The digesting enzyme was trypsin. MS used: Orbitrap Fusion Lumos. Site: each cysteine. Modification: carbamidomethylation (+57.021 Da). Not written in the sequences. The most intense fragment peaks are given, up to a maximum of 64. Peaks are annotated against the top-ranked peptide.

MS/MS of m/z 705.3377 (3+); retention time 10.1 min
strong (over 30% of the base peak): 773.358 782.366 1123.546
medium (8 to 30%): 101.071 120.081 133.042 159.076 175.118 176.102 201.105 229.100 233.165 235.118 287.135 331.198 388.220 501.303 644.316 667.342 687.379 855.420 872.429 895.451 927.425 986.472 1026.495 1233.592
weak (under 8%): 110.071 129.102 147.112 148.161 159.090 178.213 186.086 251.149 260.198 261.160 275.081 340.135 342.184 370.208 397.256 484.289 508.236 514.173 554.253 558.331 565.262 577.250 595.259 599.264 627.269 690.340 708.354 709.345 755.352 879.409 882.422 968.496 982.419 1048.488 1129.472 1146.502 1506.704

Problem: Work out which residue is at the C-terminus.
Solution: Lysine, symbol K.

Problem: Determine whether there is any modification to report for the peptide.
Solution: No modification to report.

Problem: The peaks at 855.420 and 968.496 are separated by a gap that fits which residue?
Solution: Measured gap 113.076 versus residue mass 113.084: a match to leucine or isoleucine (L/I).

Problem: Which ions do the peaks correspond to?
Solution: 147.112 -> y1 +K; 260.198 -> y2 +L; 397.256 -> y3 +H; 484.289 -> y4 +S; 644.316 -> y5 +C; 773.358 -> y6 +E; 872.429 -> y7 +V; 986.472 -> y8 +N; 1146.502 -> y9 +C; 927.425 -> y15^2+; 261.160 -> b2 +IF; 855.420 -> b7; 968.496 -> b8 +L; 129.102 -> y1-H2O; 755.352 -> y6-H2O; 1129.472 -> y9-NH3; 233.165 -> a2; 508.236 -> PHLC internal; 514.173 -> ECSH internal; 708.354 -> PHLCSL internal; 110.071 -> imm H; 120.081 -> imm F; 133.042 -> imm C(cam)

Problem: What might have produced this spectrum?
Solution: IFPHLCSLCNVECSHLK, confident

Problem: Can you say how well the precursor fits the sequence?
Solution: The calculated m/z comes out at 705.3375, for an error of +0.3 ppm.

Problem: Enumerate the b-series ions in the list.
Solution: b2, b7 and b8.